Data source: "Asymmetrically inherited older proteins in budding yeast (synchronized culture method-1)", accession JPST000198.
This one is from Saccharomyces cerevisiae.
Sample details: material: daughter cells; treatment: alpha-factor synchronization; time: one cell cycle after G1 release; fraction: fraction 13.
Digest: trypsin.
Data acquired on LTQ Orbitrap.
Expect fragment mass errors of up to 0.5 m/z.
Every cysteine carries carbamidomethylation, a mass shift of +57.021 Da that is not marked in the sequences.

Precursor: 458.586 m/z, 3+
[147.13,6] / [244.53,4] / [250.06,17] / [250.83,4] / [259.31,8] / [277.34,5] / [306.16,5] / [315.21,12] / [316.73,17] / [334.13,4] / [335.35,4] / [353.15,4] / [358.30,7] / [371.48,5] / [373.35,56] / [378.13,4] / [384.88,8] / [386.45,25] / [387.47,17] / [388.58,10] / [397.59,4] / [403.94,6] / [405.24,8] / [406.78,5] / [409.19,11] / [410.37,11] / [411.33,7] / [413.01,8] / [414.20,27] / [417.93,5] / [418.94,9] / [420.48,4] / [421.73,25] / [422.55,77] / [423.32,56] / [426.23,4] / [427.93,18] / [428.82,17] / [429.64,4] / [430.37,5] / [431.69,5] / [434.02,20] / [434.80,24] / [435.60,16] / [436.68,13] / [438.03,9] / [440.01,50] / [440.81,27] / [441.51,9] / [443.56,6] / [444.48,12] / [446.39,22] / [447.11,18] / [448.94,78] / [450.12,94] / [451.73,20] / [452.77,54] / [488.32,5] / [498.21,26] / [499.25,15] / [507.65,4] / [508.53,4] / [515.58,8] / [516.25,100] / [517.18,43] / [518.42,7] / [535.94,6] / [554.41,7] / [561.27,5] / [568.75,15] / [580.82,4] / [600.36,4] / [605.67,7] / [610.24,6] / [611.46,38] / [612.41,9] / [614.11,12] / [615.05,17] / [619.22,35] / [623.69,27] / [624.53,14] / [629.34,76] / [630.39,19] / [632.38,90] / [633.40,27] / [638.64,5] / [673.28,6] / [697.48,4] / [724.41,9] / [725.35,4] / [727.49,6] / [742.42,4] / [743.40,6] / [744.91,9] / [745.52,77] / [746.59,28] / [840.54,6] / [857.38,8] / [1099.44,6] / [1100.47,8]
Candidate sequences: {"HTNYLLDELKK": 0.99}
Modified residues: none
Intensity explained: 39%
Bond coverage: 8 of 10
Measured neutral mass: 1372.736 Da
Order not shown by the fragments: E8-K10
Fragment assignments: {"516.25": "b4", "632.38": "y5", "745.52": "y6", "629.34": "b5", "373.35": "y6++", "452.77": "precursor-H2O+++", "517.18": "b4 iso1", "619.22": "y10++", "746.59": "y6 iso1", "633.40": "y5 iso1", "498.21": "b4-H2O", "630.39": "b5 iso1", "316.73": "y5++", "568.75": "y9++", "315.21": "b5++", "724.41": "b6-H2O", "413.01": "y10+++", "857.38": "b7", "147.13": "y1", "727.49": "y6-H2O", "742.42": "b6", "353.15": "b3"}